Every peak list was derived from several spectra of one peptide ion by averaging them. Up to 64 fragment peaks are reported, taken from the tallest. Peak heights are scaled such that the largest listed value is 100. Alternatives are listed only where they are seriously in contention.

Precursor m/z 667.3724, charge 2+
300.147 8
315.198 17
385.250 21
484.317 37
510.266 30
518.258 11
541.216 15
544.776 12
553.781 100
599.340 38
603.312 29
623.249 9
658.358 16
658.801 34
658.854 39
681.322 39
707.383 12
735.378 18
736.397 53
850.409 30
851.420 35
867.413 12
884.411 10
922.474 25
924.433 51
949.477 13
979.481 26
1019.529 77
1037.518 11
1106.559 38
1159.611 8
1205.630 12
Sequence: KVSPWHDVPLR
Estimated confidence: high
Chemical formula: C62H96N18O15
Monoisotopic mass: 1332.7303 Da
Intensity explained: 71%
Order not fixed by the main ion series: P9-L10
Annotation: 315.20 -> b3; 385.25 -> y3; 484.32 -> y4; 510.27 -> y8^2+; 544.78 -> y9-H2O^2+; 553.78 -> y9^2+; 599.34 -> y5; 603.31 -> y10^2+; 658.36 -> p-H2O^2+; 658.85 -> p-NH3^2+; 707.38 -> a6; 735.38 -> b6; 736.40 -> y6; 850.41 -> b7; 922.47 -> y7; 949.48 -> b8; 1019.53 -> y8; 1106.56 -> y9; 1159.61 -> b10; 1205.63 -> y10

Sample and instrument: The specimen is from Zea mays. How were the ions fragmented? By CID.